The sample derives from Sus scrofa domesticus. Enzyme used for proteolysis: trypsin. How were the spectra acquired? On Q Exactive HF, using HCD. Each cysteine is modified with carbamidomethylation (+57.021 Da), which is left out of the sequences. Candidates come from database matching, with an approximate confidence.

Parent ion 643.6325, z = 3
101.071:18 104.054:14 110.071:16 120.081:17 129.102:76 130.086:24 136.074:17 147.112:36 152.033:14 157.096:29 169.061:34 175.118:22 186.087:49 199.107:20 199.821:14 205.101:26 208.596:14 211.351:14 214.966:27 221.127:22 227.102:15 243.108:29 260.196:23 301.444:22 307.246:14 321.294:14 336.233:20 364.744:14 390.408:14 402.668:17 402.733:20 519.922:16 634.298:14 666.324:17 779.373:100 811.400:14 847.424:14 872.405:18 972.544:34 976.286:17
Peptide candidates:
- GQGEPEDEDGEDVRGVLK, 90%
Elemental formula: C78H125N23O34; Calculated mass: 1927.8759 Da; Precursor mass error: -0.1 ppm; Bond coverage: 8 of 17; Order not fixed by the main ion series: G1-Q2, P5-E6, D7-D9, G10-D12, V13-V16
Fragment assignments: 147.112 is y1 | 260.196 is y2 | 336.233 is y6^2 | 972.544 is y9 | 666.324 is y12^2 | 779.373 is y14^2 | 872.405 is y16^2 | 186.087 is b2 | 243.108 is b3 | 129.102 is y1-H2O | 130.086 is y1-NH3 | 169.061 is b2-NH3 | 157.096 is int(GV) | 199.107 is int(EP-CO) | 227.102 is int(EP) | 101.071 is imm Q